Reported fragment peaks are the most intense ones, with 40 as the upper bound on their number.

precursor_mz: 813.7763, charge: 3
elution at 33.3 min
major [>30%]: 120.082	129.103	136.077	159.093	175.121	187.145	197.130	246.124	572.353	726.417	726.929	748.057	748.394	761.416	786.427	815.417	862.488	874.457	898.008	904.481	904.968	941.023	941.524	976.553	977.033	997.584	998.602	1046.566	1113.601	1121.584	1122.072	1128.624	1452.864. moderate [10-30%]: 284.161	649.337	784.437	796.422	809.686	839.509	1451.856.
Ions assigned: 572.353 [y5], 839.509 [y8], 997.584 [y10], 1128.624 [y11], 1451.856 [y14], 726.417 [y14++], 941.023 [y19++], 976.553 [y20++], 129.103 [y1-H2O], 197.130 [b2-H2O], 284.161 [b3-H2O], 187.145 [a2], 159.093 [immonium W], 941.524 [y19++ isotope], 1452.864 [y14 isotope]
Sequences that fit: {"ITSWASAGVDPLIMGTGPIPATRK": "90%"}
Modified residues: none
Molecular formula: C109H179N29O32S
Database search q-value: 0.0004
From protein: Acetyl-CoA acetyltransferase (DEACI_1120, A0A8S0XVR6)
Position in protein: 276-299
Taxon: Acididesulfobacillus acetoxydans
Neutral mass: 2438.307 Da
Stretches of unproven order: I1-W4, S6-D10, P11-I13, G15-T16, G17-I19, P20-K24

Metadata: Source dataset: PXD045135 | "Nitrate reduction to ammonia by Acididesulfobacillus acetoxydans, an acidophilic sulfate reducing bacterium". Sample organism: Acididesulfobacillus acetoxydans. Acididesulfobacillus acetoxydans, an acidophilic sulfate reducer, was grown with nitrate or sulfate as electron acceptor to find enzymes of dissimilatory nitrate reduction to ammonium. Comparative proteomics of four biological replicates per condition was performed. The sample: strain: DSM 29876; material: cells; medium: anoxic basal medium with glycerol and yeast extract; time: mid-exponential phase; treatment: sulfate as electron acceptor (20 mM sulfate). Proteins were cut into peptides with trypsin. Acquired on Orbitrap Exploris 480 with HCD.